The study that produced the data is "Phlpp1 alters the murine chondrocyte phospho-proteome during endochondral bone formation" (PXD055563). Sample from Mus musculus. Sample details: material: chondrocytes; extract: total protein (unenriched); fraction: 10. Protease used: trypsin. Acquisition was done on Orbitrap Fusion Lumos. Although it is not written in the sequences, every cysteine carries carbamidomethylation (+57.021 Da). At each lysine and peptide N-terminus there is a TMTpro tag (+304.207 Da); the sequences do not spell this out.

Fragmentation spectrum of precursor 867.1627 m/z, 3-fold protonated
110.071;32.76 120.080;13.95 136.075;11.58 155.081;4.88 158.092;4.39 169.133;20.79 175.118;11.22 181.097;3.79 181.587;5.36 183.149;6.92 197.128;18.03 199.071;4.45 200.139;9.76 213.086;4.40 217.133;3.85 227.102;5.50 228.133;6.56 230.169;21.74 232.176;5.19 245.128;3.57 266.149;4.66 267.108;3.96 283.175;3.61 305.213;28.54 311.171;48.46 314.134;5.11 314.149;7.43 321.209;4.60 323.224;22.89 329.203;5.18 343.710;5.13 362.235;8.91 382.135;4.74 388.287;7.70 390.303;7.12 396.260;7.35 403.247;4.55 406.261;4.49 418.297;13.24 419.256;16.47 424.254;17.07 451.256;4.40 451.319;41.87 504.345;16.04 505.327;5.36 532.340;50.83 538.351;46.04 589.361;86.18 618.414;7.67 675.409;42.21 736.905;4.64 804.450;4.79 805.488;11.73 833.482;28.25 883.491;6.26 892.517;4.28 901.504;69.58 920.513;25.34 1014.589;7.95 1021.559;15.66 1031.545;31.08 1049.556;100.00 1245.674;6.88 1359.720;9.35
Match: GGIGPFSEPVNIIIPEHSK 0.99
Chemical formula: C107[13C]14H193N25[15N]4O33; Precursor mass error: -0.2 ppm; Intensity explained: 82%; Bonds covered: 15 of 18; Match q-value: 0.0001; Observed mass: 2598.466 Da; Order taken from the database: P5-F6, P9-V10
Peak labels: {"immonium H": 110.071, "immonium F": 120.080, "internal GP": 155.081, "internal PV-CO": 169.133, "internal PV": 197.128, "internal NI-CO": 200.139, "internal PF-CO": 217.133, "internal EP": 227.102, "internal NI": 228.133, "internal PF": 245.128, "internal EH": 267.108, "whole tag": 305.213, "internal PVN": 311.171, "internal SEP": 314.134, "y3-H2O++": 329.203, "b1": 362.235, "b2": 419.256, "internal PVNI": 424.254, "y5++": 451.256, "y1": 451.319, "a3": 504.345, "b3": 532.340, "y2": 538.351, "b4": 589.361, "y3": 675.409, "y4": 804.450, "a6": 805.488, "b6": 833.482, "y5-H2O": 883.491, "a7": 892.517, "y5": 901.504, "b7": 920.513, "y6": 1014.589, "a8": 1021.559, "b8-H2O": 1031.545, "b8": 1049.556, "b10": 1245.674, "b11": 1359.720}